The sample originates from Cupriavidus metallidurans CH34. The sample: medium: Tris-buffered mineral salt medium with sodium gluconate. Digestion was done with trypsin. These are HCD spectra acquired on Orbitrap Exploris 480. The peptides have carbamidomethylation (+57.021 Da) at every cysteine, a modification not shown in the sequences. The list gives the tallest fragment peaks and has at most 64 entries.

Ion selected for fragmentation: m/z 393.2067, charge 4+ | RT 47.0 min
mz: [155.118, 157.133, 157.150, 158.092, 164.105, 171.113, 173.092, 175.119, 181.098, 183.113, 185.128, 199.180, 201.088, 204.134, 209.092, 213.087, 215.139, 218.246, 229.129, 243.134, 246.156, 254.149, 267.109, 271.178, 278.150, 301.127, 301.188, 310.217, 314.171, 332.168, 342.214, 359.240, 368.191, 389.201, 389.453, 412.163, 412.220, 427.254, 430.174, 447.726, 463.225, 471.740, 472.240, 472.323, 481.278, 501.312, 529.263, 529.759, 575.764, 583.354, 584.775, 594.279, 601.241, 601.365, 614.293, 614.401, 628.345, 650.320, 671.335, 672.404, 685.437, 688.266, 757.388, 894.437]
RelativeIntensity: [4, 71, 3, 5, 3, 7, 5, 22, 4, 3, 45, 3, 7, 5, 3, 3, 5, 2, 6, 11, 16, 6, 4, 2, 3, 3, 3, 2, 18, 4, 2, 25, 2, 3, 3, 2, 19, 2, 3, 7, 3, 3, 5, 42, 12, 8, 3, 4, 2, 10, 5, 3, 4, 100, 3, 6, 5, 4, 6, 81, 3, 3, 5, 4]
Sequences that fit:
* KAALEYHEFPT[Dehydrated]PGK (about even, 40%)
* something unlisted (about even, 60%)
Measured neutral mass: 1568.798 Da
Peak labels: 481.278: y5, 447.726: y8++, 254.149: b3-NH3, 204.134: y2, 757.388: y7, 584.775: y10-H2O++, 628.345: y6, 650.320: y11++, 894.437: y8, 463.225: b8-NH3++, 183.113: b2-NH3, 529.263: y9++, 301.188: y3, 471.740: b8++, 271.178: b3